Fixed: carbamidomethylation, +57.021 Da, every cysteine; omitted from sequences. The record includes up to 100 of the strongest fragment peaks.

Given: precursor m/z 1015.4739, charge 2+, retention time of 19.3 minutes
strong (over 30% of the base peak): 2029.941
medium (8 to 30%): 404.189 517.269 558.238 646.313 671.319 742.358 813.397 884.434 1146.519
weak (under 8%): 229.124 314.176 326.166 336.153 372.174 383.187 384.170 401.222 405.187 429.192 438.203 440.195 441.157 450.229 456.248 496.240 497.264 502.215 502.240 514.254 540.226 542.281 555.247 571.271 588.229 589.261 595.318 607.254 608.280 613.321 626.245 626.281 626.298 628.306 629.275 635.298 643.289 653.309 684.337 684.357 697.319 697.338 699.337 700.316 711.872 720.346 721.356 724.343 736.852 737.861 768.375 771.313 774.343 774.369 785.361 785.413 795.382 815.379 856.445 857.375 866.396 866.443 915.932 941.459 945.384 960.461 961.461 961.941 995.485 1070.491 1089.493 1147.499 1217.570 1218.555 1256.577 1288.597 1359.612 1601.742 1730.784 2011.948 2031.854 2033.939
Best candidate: EAVEELAAAGEWQELNDR (99%)
PTMs: none
Monoisotopic mass: 2028.9389 Da
Precursor error: -2.8 ppm
Intensity explained: 73%
Protein's organism: Akkermansia muciniphila
Residues the ladder does not order: E1-V3, N16-R18
Fragment assignments: 404.189 [y3], 517.269 [y4], 646.313 [y5], 774.369 [y6], 960.461 [y7], 1089.493 [y8], 1146.519 [y9], 1217.570 [y10], 1288.597 [y11], 1359.612 [y12], 736.852 [y13++], 1601.742 [y14], 1730.784 [y15], 429.192 [b4], 558.238 [b5], 671.319 [b6], 742.358 [b7], 813.397 [b8], 884.434 [b9], 941.459 [b10], 1070.491 [b11], 1256.577 [b12], 628.306 [y5-H2O], 857.375 [y15-NH3++], 540.226 [b5-H2O], 653.309 [b6-H2O], 724.343 [b7-H2O], 795.382 [b8-H2O], 2029.941 [precursor], 372.174 [internal EEL], 961.461 [y7 M+1]

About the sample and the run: The sample under study is from Akkermansia muciniphila ATCC BAA-835. Conditions of this sample: strain: ATCC BAA-835; treatment: monoculture; medium: BHI base medium; material: cell pellet; time: 24 h. Proteins were subjected to digestion with trypsin. Instrument used: timsTOF Pro.